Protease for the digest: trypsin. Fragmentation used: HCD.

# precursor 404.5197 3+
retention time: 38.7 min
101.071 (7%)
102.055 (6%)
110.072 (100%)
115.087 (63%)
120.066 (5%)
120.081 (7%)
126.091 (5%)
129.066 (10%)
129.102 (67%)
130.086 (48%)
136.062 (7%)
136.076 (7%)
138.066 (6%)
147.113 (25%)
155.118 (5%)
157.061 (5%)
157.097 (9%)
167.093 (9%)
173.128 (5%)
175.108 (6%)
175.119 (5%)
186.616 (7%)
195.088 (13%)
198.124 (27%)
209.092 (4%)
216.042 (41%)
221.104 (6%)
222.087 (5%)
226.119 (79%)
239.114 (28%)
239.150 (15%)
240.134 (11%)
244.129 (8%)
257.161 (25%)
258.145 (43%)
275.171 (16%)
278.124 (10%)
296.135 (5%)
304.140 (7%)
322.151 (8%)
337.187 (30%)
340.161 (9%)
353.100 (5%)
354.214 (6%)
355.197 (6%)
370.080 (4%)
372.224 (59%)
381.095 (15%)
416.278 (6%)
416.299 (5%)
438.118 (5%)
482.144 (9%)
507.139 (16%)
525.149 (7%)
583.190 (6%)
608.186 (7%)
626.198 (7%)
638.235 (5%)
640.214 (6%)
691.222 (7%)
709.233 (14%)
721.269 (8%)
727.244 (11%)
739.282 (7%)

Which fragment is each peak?
| m/z | ion |
|---|---|
| 101.071 | imm(Q) |
| 110.072 | imm(H) |
| 129.102 | y1-H2O |
| 130.086 | y1-NH3 |
| 136.076 | imm(Y) |
| 147.113 | y1 |
| 175.108 | a2 |
| 186.616 | y3 2+ |
| 216.042 | imm(Y(ph)) |
| 257.161 | y2-H2O |
| 258.145 | y2-NH3 |
| 275.171 | y2 |
| 322.151 | b3-H2O |
| 340.161 | b3 |
| 354.214 | y3-H2O |
| 355.197 | y3-NH3 |
| 372.224 | y3 |
| 438.118 | int. HY[Phospho]G |
| 482.144 | int. THY[Phospho] |
| 525.149 | int. HY[Phospho]GS |
| 583.190 | b4 |
| 640.214 | b5 |
| 709.233 | b6-H2O |
| 727.244 | b6 |

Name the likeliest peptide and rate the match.
TTHY[Phospho]GSLPQK
Chance of being right: 0.95
Other contenders: THTY[Phospho]GSLPQK (confidence 0.05)

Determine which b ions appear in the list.
b3, b4, b5 and b6.